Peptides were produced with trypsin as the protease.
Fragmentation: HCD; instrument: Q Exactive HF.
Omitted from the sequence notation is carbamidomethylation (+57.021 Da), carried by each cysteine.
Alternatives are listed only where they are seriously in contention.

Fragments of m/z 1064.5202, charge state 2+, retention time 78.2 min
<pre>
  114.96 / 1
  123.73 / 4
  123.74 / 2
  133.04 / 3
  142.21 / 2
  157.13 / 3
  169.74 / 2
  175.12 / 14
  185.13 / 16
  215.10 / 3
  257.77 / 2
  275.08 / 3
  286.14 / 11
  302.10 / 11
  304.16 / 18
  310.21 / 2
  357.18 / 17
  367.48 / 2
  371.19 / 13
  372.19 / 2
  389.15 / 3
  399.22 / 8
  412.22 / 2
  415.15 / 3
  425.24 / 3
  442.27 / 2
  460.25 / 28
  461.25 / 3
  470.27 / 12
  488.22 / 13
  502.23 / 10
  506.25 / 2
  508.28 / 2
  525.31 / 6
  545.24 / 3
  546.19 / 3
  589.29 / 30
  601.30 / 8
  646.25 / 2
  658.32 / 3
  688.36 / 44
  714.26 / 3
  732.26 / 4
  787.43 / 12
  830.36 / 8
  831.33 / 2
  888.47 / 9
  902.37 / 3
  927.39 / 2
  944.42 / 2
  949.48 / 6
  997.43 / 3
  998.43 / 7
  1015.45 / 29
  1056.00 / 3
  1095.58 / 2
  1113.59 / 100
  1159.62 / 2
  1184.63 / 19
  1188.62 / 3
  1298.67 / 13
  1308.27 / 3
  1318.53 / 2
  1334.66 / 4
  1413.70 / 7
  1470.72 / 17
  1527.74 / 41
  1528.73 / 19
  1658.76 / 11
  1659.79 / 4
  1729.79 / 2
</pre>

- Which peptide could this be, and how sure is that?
  1. IAVDAMGGDNAPQTVVEGVER	99%

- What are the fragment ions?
  1113.59 = y10, 688.36 = y6, 1527.74 = y15, 589.29 = y5, 1015.45 = b11, 460.25 = y4, 1184.63 = y11, 304.16 = y2, 357.18 = internal AVDA, 1470.72 = y14, 185.13 = b2, 175.12 = y1, 1298.67 = y12, 470.27 = b5, 787.43 = y7, 286.14 = internal AVD, 1658.76 = y16, 888.47 = y8, 399.22 = b4, 601.30 = b6, 830.36 = b9, 998.43 = b11-NH3, 1413.70 = y13, 525.31 = internal PQTVV, 215.10 = internal VD, 658.32 = b7, 997.43 = b11-H2O, 1056.00 = parent-NH3++, 157.13 = a2, 1095.58 = y10-H2O, 927.39 = b10-NH3, 944.42 = b10, 1729.79 = y17, 442.27 = a5